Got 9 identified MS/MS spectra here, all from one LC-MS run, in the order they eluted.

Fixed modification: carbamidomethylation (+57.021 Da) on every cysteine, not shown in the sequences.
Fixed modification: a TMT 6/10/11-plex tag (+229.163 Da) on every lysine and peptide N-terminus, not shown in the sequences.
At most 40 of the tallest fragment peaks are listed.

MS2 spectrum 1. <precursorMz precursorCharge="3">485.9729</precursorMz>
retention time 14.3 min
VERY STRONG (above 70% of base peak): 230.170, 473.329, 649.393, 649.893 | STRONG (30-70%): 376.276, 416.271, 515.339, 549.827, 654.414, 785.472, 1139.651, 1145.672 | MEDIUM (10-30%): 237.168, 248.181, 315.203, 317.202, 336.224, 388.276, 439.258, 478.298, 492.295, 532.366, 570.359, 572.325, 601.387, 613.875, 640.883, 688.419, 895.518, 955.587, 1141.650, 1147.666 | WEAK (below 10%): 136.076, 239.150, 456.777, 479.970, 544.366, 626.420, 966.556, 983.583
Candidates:
#1 SVVRPSGAPK (very strong)
Modified residues: only the fixed ones
Formula: C59[13C]8H116N16[15N]2O17
Monoisotopic mass: 1454.8975 Da
Bonds covered: 9 of 9
Labelled peaks:
376.276 y1
473.329 y2
237.168 y2^2
544.366 y3
601.387 y4
688.419 y5
785.472 y6
570.359 y9^2
317.202 b1
416.271 b2
515.339 b3
336.224 b4^2
456.777 b7^2
983.583 b8
492.295 b8^2
654.414 b4-17
895.518 b7-17
966.556 b8-17
388.276 a2
955.587 a8
479.970 precursor-18^3
230.170 whole tag

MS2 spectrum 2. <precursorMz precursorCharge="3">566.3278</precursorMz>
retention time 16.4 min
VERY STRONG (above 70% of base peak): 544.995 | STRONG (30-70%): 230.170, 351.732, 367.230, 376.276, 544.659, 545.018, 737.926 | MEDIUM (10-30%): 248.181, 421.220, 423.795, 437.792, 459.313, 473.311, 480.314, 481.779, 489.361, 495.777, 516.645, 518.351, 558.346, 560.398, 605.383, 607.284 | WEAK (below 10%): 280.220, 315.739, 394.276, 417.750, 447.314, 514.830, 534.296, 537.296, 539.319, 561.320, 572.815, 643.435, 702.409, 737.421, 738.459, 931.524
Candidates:
#1 KDCQM[+15.9949]ALK (strong)
Modified residues: oxidation on M5
Formula: C64[13C]12H132N15[15N]3O20S2
Monoisotopic mass: 1695.9620 Da
Bonds covered: 5 of 7
Labelled peaks:
376.276 y1
489.361 y2
560.398 y3
351.732 b2^2
495.777 b4^2
643.435 y4-64
931.524 y6-64
544.995 precursor-64^3
230.170 whole tag

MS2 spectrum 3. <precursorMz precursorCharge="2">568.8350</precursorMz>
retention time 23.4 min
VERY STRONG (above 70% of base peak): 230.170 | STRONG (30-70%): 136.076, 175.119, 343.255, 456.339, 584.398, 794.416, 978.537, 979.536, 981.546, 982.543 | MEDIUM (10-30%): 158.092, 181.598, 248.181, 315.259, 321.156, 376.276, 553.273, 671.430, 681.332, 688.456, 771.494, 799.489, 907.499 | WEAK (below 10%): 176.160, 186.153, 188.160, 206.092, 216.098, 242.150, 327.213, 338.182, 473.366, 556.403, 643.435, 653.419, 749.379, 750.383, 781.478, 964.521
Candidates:
#1 LLQSQYR (very strong)
Modified residues: only the fixed ones
Formula: C48[13C]4H86N13[15N]O14
Monoisotopic mass: 1135.6552 Da
Bonds covered: 6 of 6
Labelled peaks:
175.119 y1
338.182 y2
553.273 y4
681.332 y5
794.416 y6
343.255 b1
456.339 b2
584.398 b3
671.430 b4
799.489 b5
158.092 y1-17
321.156 y2-17
653.419 b4-18
781.478 b5-18
315.259 a1
556.403 a3
643.435 a4
771.494 a5
216.098 internal QS
242.150 internal LQ
136.076 Imm-Y
230.170 whole tag

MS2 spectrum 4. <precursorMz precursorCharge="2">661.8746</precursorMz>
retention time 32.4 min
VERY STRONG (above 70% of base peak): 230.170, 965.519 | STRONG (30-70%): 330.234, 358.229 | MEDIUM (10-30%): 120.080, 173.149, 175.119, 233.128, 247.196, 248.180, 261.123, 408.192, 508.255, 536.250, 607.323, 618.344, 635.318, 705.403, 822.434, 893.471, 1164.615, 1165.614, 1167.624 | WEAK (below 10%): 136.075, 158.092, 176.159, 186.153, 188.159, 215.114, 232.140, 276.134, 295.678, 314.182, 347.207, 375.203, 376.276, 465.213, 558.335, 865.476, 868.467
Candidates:
#1 QPYFGAVVGR (very strong)
Modified residues: only the fixed ones
Formula: C59[13C]4H96N15[15N]O15
Monoisotopic mass: 1321.7346 Da
Bonds covered: 8 of 9
Labelled peaks:
175.119 y1
232.140 y2
558.335 y6
705.403 y7
868.467 y8
965.519 y9
358.229 b1
618.344 b3
822.434 b5
893.471 b6
158.092 y1-17
215.114 y2-17
314.182 y3-17
330.234 a1
865.476 a6
233.128 internal PY-28
261.123 internal PY
276.134 internal FGA
375.203 internal FGAV
408.192 internal PYF
465.213 internal PYFG
536.250 internal PYFGA
635.318 internal PYFGAV
120.080 Imm-F
136.075 Imm-Y
230.170 whole tag

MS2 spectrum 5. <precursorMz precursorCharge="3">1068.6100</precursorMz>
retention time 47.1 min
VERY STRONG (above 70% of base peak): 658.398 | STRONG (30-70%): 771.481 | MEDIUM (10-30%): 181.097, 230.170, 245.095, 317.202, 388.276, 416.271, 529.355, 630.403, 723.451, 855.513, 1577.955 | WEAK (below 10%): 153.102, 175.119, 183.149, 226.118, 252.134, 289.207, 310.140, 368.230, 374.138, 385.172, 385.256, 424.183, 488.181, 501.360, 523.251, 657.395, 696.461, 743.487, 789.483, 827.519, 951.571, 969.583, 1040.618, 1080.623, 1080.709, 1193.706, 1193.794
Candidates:
#1 SVIEIPTAPM[+15.9949]ENVPSAEIKPQIPIR (very strong)
Modified residues: oxidation on M10
Formula: C138[13C]8H245N33[15N]2O42S
Monoisotopic mass: 3202.8041 Da
Bonds covered: 13 of 24
Labelled peaks:
175.119 y1
385.256 y3
723.451 y6
1080.709 y7
1193.794 y8
1577.955 y12
789.483 y12^2
317.202 b1
416.271 b2
529.355 b3
658.398 b4
771.481 b5
969.583 b7
1040.618 b8
368.230 y3-17
951.571 b7-18
289.207 a1
388.276 a2
501.360 a3
630.403 a4
743.487 a5
226.118 internal PQ
245.095 internal PM[+15.9949]
374.138 internal PM[+15.9949]E
385.172 internal PSAE
488.181 internal PM[+15.9949]EN
696.461 internal IKPQ
855.513 internal PSAEIK
230.170 whole tag

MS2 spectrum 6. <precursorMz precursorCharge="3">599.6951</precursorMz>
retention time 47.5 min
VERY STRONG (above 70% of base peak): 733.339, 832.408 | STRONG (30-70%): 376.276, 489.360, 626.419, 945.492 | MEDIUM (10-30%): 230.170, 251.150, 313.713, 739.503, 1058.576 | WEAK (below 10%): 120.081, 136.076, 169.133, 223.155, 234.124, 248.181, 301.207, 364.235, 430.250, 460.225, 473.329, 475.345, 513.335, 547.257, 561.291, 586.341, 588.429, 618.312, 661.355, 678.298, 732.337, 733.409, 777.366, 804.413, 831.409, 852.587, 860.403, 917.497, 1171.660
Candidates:
#1 AEMGDVILIHLK (very strong)
Modified residues: only the fixed ones
Formula: C76[13C]8H143N17[15N]2O21S
Monoisotopic mass: 1796.0636 Da
Bonds covered: 11 of 11
Labelled peaks:
376.276 y1
489.360 y2
626.419 y3
313.713 y3^2
739.503 y4
852.587 y5
301.207 b1
430.250 b2
561.291 b3
618.312 b4
733.339 b5
832.408 b6
945.492 b7
1058.576 b8
1171.660 b9
804.413 a6
917.497 a7
223.155 internal IH-28
251.150 internal IH
364.235 internal LIH
230.170 whole tag

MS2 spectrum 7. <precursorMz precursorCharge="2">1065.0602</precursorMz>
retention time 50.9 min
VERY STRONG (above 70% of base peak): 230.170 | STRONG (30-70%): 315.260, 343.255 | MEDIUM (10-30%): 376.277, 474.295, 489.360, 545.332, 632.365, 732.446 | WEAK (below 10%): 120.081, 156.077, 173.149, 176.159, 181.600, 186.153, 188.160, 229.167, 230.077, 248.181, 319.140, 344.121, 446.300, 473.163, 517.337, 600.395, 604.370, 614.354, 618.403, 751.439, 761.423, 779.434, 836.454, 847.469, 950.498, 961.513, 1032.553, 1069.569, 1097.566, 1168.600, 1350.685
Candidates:
#1 IMASFGNFANDNEIK (very strong)
Modified residues: only the fixed ones
Formula: C89[13C]8H151N21[15N]2O28S
Monoisotopic mass: 2128.1029 Da
Bonds covered: 14 of 14
Labelled peaks:
376.277 y1
489.360 y2
618.403 y3
732.446 y4
847.469 y5
961.513 y6
1032.553 y7
1350.685 y10
343.255 b1
474.295 b2
545.332 b3
632.365 b4
779.434 b5
836.454 b6
950.498 b7
1097.566 b8
1168.600 b9
600.395 y3-18
614.354 b4-18
761.423 b5-18
315.260 a1
446.300 a2
517.337 a3
604.370 a4
751.439 a5
1069.569 a8
230.077 internal ND
319.140 internal FGN
344.121 internal NDN
473.163 internal NDNE
120.081 Imm-F
230.170 whole tag

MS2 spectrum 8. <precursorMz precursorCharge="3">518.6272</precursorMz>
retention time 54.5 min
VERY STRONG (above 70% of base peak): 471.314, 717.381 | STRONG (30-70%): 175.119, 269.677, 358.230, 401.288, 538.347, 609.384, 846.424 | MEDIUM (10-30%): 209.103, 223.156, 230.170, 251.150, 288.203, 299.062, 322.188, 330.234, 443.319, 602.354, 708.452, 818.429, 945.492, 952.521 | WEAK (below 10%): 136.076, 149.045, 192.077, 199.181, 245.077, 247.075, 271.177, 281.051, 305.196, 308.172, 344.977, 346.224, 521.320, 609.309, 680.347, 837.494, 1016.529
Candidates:
#1 QLMDEVAHLLR (very strong)
Modified residues: only the fixed ones
Formula: C65[13C]4H117N18[15N]O19S
Monoisotopic mass: 1552.8598 Da
Bonds covered: 10 of 10
Labelled peaks:
175.119 y1
288.203 y2
401.288 y3
538.347 y4
269.677 y4^2
609.384 y5
305.196 y5^2
708.452 y6
837.494 y7
952.521 y8
358.230 b1
471.314 b2
602.354 b3
717.381 b4
846.424 b5
945.492 b6
1016.529 b7
271.177 y2-17
521.320 y4-17
330.234 a1
443.319 a2
818.429 a5
209.103 internal AH
223.156 internal HL-28
245.077 internal DE
247.075 internal MD
251.150 internal HL
308.172 internal VAH
322.188 internal AHL
230.170 whole tag

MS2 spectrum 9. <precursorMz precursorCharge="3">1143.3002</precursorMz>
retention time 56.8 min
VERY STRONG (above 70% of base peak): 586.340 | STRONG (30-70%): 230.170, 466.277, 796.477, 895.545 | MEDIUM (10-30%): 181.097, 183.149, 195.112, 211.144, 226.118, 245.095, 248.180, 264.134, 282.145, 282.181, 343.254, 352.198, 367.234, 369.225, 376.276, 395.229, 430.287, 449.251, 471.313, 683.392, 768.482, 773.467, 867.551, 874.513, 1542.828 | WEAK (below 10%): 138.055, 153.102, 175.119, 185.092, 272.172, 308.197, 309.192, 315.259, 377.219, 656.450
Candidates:
#1 LQDPLVPIAAPM[+15.9949]PPSIPQSNLETPPLPPPR (strong)
Modified residues: oxidation on M12
Formula: C154[13C]4H256N37[15N]O44S
Monoisotopic mass: 3426.8788 Da
Bonds covered: 13 of 29
Labelled peaks:
175.119 y1
272.172 y2
369.225 y3
466.277 y4
773.467 y7
874.513 y8
1542.828 y14
343.254 b1
471.313 b2
586.340 b3
683.392 b4
796.477 b5
895.545 b6
352.198 y3-17
449.251 y4-17
315.259 a1
768.482 a5
867.551 a6
183.149 internal PL-28
185.092 internal PS
195.112 internal PP
211.144 internal PL
226.118 internal PQ
245.095 internal PM[+15.9949]
264.134 internal PPS-18
282.145 internal PPS
282.181 internal PIA
308.197 internal PPL
395.229 internal PPSI
230.170 whole tag

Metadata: Source species: Rattus norvegicus. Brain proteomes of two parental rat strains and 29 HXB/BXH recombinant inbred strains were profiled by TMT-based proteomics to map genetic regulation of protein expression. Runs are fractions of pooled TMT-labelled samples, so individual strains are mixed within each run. Sample conditions: material: whole brain. enzyme=trypsin. Acquired on Orbitrap Fusion with HCD.